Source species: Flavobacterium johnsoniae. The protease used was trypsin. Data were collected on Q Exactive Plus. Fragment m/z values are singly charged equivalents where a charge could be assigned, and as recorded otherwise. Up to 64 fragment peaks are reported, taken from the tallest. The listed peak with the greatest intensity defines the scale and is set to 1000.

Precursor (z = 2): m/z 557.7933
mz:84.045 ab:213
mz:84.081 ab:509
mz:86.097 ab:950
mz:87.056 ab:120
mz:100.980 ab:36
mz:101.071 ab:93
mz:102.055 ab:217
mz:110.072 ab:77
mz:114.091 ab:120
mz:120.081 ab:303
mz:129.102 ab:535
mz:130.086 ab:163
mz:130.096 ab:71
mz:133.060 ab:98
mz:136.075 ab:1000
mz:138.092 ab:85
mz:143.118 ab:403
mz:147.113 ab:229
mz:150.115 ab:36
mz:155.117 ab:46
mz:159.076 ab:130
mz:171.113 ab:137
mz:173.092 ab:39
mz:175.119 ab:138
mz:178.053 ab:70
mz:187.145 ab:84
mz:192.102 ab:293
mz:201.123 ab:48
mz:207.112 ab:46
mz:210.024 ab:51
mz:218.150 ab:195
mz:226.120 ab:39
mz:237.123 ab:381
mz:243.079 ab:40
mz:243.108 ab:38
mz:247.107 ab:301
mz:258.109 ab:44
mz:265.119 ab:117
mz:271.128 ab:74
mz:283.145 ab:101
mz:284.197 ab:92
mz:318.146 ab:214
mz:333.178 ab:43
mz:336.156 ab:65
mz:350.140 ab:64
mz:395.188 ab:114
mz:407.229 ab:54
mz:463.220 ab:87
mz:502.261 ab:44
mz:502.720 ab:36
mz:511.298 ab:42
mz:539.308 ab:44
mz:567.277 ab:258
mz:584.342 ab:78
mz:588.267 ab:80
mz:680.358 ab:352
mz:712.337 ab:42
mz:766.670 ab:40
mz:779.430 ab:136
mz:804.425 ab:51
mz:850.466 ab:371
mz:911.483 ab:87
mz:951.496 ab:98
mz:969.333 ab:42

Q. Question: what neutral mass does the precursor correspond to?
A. In daltons, 1113.572, from (m/z − 1.00728) × 2.

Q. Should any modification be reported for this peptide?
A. No, none.

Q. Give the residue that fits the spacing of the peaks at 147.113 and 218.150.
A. It works out to 71.037, which fits alanine (A) (residue mass 71.037).

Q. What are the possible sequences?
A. YTAVIYADAK (0.99)

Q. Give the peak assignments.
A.
* 147.113 = y1
* 218.150 = y2
* 333.178 = y3
* 567.277 = y5
* 680.358 = y6
* 779.430 = y7
* 850.466 = y8
* 265.119 = b2
* 336.156 = b3
* 129.102 = y1-H2O
* 130.086 = y1-NH3
* 201.123 = y2-NH3
* 247.107 = b2-H2O
* 318.146 = b3-H2O
* 237.123 = a2
* 143.118 = internal AV-CO
* 171.113 = internal AV
* 173.092 = internal TA
* 258.109 = internal ADA
* 284.197 = internal AVI
* 463.220 = internal IYAD
* 84.081 = K-NH3 immonium
* 86.097 = L/I immonium
* 136.075 = Y immonium

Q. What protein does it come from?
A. Candidate alpha-glucosidase Glycoside hydrolase family 97 (Fjoh_4429, A5FBI0), residues 650 to 659.